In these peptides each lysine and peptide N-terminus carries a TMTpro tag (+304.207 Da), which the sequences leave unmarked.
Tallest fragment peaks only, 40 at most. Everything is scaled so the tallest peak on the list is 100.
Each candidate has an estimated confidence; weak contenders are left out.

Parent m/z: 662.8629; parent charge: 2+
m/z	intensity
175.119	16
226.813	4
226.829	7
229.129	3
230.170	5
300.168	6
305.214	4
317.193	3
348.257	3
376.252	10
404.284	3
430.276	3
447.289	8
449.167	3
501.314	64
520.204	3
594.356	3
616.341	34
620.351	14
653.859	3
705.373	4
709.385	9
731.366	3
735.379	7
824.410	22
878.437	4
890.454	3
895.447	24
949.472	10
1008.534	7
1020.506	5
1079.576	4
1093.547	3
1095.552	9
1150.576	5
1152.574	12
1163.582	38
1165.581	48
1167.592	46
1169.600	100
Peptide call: AAFDDAIAAR
Probability: 0.99
Other candidates: none found
Modifications: only the fixed ones
Chemical formula: C52[13C]7H94N14[15N]2O18
Calculated mass: 1323.7108 Da
Cleavages seen: 9 of 9
Precursor neutral mass: 1323.711 Da
Fragment ions: y1 (175.119), y3 (317.193), y4 (430.276), y5 (501.314), y6 (616.341), y7 (731.366), y8 (878.437), y9 (949.472), b1 (376.252), b2 (447.289), b3 (594.356), b4 (709.385), b5 (824.410), b6 (895.447), b7 (1008.534), b8 (1079.576), y2-NH3 (229.129), y3-NH3 (300.168), a1 (348.257), precursor-H2O 2+ (653.859), internal-AFDD (449.167), intact tag (305.214)

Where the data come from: Protein digestion was performed with trypsin. Tandem mass spectra were obtained on Orbitrap Fusion Lumos.